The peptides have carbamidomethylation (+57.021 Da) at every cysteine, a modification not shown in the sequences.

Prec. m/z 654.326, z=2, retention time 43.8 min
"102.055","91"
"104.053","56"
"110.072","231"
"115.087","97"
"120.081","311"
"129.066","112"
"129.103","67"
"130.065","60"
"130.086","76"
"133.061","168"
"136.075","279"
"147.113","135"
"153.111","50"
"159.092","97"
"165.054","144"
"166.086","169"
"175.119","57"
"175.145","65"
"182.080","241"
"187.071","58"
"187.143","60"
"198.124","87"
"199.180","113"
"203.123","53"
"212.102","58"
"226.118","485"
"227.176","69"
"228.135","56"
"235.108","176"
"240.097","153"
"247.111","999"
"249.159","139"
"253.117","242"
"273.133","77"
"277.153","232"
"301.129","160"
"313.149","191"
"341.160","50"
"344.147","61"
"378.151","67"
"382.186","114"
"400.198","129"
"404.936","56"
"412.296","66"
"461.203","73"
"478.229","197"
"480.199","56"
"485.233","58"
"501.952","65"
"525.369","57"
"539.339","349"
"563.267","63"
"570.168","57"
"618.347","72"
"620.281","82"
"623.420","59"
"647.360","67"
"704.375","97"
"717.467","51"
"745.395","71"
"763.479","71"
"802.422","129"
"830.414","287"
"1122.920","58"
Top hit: HYVYGPLPQSF (prob. 99%)
Mods: none | Calculated monoisotopic mass: 1306.6346 Da | Explained intensity: 35% | Source protein: Cytochrome c oxidase subunit 4 isoform 1, mitochondrial (COX4I1, P13073) | Protein positions: 123-133 | Protein's organism: Homo sapiens | Neutral mass: 1306.637 Da | Order not shown by the fragments: H1-Y2, P6-L7, P8-Q9
Interpreted peaks:
- y1, 166.086
- y2, 253.117
- y4, 478.229
- y7, 745.395
- b2, 301.129
- b3, 400.198
- b4, 563.267
- b5, 620.281
- b7, 830.414
- y2-H2O, 235.108
- y4-NH3, 461.203
- b3-H2O, 382.186
- a2, 273.133
- a7, 802.422
- int(PQS), 313.149
- immonium H, 110.072
- immonium F, 120.081
- immonium Y, 136.075

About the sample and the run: The sample was taken from Homo sapiens. Proteins were proteolysed with trypsin. The peptide ions were fragmented by HCD; the mass spectrometer was Q Exactive HF.